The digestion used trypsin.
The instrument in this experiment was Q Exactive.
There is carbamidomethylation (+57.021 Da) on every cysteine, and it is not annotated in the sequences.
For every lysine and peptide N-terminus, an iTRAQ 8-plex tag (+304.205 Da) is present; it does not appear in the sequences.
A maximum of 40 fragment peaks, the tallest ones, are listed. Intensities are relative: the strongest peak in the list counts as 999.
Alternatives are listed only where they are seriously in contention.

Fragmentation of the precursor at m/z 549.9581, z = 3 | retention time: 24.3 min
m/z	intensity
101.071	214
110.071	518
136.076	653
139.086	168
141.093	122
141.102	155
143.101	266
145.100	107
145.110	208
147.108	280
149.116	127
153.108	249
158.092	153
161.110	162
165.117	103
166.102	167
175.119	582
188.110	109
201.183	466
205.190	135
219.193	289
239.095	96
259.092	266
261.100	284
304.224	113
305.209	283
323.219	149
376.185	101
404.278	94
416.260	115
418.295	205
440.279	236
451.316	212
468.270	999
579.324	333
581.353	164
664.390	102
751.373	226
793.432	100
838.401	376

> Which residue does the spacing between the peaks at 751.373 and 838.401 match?
Measured gap 87.028 versus residue mass 87.032: a match to serine (S).

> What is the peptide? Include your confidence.
YITQSGDYQLR - 0.99

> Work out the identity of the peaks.
b1: 468.270
imm. Y: 136.076
y1: 175.119
y7: 838.401
y4: 579.324
cleaved tag: 305.209
a1: 440.279
y6: 751.373
imm. Q: 101.071
b2: 581.353
y1-NH3: 158.092
y3: 416.260
b3-H2O: 664.390
y6++: 376.185
b4-NH3: 793.432

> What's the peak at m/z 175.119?
The ion y1 gives the peak at m/z 175.119; it corresponds to the last residue (R), charge 1+.

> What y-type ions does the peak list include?
y1, y3, y4, y6 and y7.

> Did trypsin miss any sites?
No site was missed.

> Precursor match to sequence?
Calculated m/z: 549.9596; error: -2.8 ppm.